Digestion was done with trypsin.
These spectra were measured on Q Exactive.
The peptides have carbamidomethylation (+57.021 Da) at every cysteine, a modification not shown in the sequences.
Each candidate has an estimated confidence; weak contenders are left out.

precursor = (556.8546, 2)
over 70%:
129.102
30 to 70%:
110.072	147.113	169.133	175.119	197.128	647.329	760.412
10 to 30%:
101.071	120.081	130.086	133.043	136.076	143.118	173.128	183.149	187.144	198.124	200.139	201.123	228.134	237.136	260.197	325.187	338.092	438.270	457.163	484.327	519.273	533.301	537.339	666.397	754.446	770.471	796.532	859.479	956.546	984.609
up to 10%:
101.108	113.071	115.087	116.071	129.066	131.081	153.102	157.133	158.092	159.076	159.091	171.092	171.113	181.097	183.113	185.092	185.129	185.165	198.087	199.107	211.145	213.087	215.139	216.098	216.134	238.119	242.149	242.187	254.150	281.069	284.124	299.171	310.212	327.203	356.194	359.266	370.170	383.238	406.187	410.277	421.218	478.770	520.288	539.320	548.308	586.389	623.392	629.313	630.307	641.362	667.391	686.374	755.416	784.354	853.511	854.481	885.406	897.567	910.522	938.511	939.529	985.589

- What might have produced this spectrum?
  KSTPLNIVIK
Match confidence: 0.99
Lower-ranked matches: n/a

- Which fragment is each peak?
  129.102: y(1)-H2O; 147.113: y(1); 130.086: y(1)-NH3; 796.532: y(7); 260.197: y(2); 198.124: b(2)-H2O; 984.609: y(9); 754.446: b(7); 641.362: b(6); 359.266: y(3); 853.511: b(8); 199.107: b(2)-NH3; 101.108: a(1); 586.389: y(5); 299.171: b(3)-H2O; 216.134: b(2); 242.187: y(2)-H2O